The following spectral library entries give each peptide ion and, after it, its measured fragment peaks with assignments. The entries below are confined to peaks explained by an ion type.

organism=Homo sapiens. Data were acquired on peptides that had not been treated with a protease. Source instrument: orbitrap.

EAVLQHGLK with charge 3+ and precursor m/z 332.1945
72.081 100 imm. V
74.061 5 y1++
84.045 16 imm. E-H2O
84.082 13 imm. K-NH3
86.097 67 imm. L/I
101.072 4 imm. Q
102.056 6 a1
110.072 11 imm. H
129.103 20 y1-H2O
130.087 10 y1-NH3
143.118 10 AV-CO internal
147.113 13 y1
159.113 3 y3++
171.113 5 AV internal
173.092 6 a2
183.077 10 b2-H2O
185.165 15 VL-CO internal
195.088 5 HG internal
213.160 3 VL internal
242.150 6 LQ internal
283.159 16 y5-NH3++
308.170 5 HGL internal
317.219 10 y3
454.278 29 y4
565.315 12 y5-NH3
582.339 17 y5
695.420 74 y6
794.494 12 y7
Confidence: very high

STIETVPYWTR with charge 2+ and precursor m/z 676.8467
161.092 4 a2
171.077 3 b2-H2O
175.119 4 y1
187.144 3 TI-CO internal
189.087 7 b2
215.139 5 TI internal
243.135 7 IE internal
261.122 2 PY internal
276.166 2 y2
284.161 15 b3-H2O
302.171 3 b3
326.172 7 TIE-H2O internal
344.183 5 TIE internal
361.687 3 y5++
413.203 1 b4-H2O
445.221 2 y3-NH3
447.201 1 PYW internal
462.247 2 y3
514.251 6 b5-H2O
613.321 1 b6-H2O
625.310 2 y4
705.336 5 y5-NH3
722.363 100 y5
821.432 19 y6
922.479 45 y7
1033.515 9 y8-H2O
1051.525 42 y8
1164.604 11 y9
Confidence: very high

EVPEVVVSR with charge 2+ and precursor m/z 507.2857
72.082 8 imm. V
84.045 2 imm. E-H2O
102.056 2 a1
159.113 1 VS-CO internal
175.120 5 y1
187.108 1 VS internal
197.129 1 VP internal
199.108 9 PE-CO internal
201.124 26 a2
211.108 2 b2-H2O
227.103 21 PE internal
229.119 5 b2
262.150 2 y2
326.172 6 b3
361.220 6 y3
425.241 2 VPEV internal
460.289 15 y4
559.357 30 y5
688.401 19 y6
767.440 4 y7-H2O
785.453 100 y7
Confidence: very high

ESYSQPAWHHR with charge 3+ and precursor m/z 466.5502
101.070 5 imm. Q
102.056 5 a1
110.072 4 imm. H
112.088 2 imm. R-NH3
136.076 50 imm. Y
141.102 4 PA-CO internal
169.097 3 PA internal
175.120 15 y1
189.087 4 a2
198.088 2 SQ-H2O internal
199.072 7 b2-H2O
216.098 7 SQ internal
217.081 1 b2
223.108 8 SY-CO internal
233.092 2 SY-H2O internal
251.103 3 SY internal
312.179 9 y2
318.162 4 y4++
449.237 12 y3
492.235 2 PAWH internal
501.244 4 y8-NH3++
582.274 1 y9-H2O++
591.285 1 y9++
635.316 14 y4
706.355 16 y5
803.410 100 y6
914.440 21 y7-NH3
1018.496 8 y8
Confidence: very high